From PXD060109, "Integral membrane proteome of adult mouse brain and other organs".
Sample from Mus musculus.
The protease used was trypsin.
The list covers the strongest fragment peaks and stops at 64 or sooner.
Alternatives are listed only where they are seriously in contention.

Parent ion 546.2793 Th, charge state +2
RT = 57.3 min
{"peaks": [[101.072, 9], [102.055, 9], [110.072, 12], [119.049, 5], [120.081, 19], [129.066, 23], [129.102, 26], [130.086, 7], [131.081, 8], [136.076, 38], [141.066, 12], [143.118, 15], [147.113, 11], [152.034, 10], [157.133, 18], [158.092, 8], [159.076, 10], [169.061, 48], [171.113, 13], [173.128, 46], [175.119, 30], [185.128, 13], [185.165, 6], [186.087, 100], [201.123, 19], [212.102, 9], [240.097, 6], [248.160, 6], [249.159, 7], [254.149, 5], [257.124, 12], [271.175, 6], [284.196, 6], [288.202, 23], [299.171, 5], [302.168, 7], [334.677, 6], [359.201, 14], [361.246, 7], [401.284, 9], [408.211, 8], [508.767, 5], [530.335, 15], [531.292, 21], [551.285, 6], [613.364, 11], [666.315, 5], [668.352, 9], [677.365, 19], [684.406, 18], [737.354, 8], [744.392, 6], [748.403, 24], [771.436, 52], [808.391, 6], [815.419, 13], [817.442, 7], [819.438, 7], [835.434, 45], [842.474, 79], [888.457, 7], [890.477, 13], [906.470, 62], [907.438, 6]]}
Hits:
1. GQASAM[Oxidation]ELLR [99%]
PTMs: oxidation on M6
Chemical formula: C44H78N14O16S
Mass error: -0.0 ppm
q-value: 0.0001
Residues the ladder does not order: G1-Q2, M6-E7
Fragment annotation:
mz,ion
175.12,y_1
288.20,y_2
401.28,y_3
677.37,y_5
748.40,y_6
835.43,y_7
906.47,y_8
186.09,b_2
257.12,b_3
271.18,y_2-NH3
613.36,y_5-CH4SO
684.41,y_6-CH4SO
771.44,y_7-CH4SO
842.47,y_8-CH4SO
888.46,y_8-H2O
508.77,y_9-H2O 2+
169.06,b_2-NH3
240.10,b_3-NH3
158.09,a_2
101.07,Q immonium
102.06,E immonium